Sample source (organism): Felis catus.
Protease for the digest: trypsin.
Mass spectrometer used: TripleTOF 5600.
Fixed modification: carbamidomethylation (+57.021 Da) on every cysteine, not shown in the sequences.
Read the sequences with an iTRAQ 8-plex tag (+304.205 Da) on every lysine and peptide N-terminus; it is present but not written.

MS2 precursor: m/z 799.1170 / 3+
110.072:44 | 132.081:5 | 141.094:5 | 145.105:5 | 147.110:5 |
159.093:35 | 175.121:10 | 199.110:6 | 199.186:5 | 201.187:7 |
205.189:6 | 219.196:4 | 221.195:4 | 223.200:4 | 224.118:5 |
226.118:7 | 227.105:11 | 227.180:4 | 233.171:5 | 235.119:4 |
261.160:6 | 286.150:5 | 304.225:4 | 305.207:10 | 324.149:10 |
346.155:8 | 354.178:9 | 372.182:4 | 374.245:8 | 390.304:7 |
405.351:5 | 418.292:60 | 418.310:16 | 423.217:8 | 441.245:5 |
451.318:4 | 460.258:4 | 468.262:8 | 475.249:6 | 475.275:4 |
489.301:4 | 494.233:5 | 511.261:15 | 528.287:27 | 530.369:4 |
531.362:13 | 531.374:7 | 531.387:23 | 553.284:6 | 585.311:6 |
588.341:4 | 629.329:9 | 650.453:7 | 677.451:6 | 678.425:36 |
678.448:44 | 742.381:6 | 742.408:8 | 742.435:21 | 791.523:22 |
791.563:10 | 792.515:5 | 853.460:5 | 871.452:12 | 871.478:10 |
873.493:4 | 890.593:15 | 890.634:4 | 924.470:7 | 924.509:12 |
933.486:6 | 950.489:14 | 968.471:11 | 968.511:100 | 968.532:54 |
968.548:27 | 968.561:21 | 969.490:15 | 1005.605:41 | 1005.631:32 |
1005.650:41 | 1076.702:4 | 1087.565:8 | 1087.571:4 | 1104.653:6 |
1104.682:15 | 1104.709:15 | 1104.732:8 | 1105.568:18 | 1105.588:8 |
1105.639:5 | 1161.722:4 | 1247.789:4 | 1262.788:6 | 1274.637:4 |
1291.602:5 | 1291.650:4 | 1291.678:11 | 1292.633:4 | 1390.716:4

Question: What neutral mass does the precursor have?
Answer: Taking the proton mass 1.00728 off the m/z and then multiplying by 3 gives 2394.329 Da.

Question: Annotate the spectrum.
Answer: 110.07 [imm(H)] | 159.09 [imm(W)] | 175.12 [y(1)] | 226.12 [internal PQ] | 235.12 [internal HP] | 261.16 [internal IF] | 286.15 [y(2)-NH3] | 374.25 [internal IFI] | 390.30 [a(1)] | 418.29 [b(1)] | 475.25 [internal FIVD] | 511.26 [y(4)-NH3] | 528.29 [y(4)] | 531.39 [b(2)] | 553.28 [y(9)(2+)] | 629.33 [y(5)] | 650.45 [a(3)] | 678.45 [b(3)] | 742.41 [y(6)] | 791.52 [b(4)] | 853.46 [y(7)-H2O] | 871.45 [y(7)] | 890.59 [b(5)] | 924.47 [y(15)-NH3(2+)] | 950.49 [y(8)-H2O] | 968.51 [y(8)] | 1005.63 [b(6)] | 1076.70 [a(7)] | 1087.57 [y(9)-H2O] | 1104.71 [b(7)] | 1105.57 [y(9)] | 1274.64 [y(10)-NH3] | 1291.65 [y(10)] | 1390.72 [y(11)]

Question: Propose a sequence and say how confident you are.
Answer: LIFIVDVWHPELTPQQR
Assignment confidence: 99%

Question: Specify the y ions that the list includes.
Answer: y1, y4, y5, y6, y7, y8, y9, y10 and y11.

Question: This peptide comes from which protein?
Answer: Aspartate beta-hydroxylase (ASPH, A0ABI7WJA8), residues 756 to 772.

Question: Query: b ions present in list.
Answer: b1, b2, b3, b4, b5, b6 and b7.

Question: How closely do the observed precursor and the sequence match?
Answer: The calculated m/z equals 799.1195; accordingly, the error equals -3.1 ppm.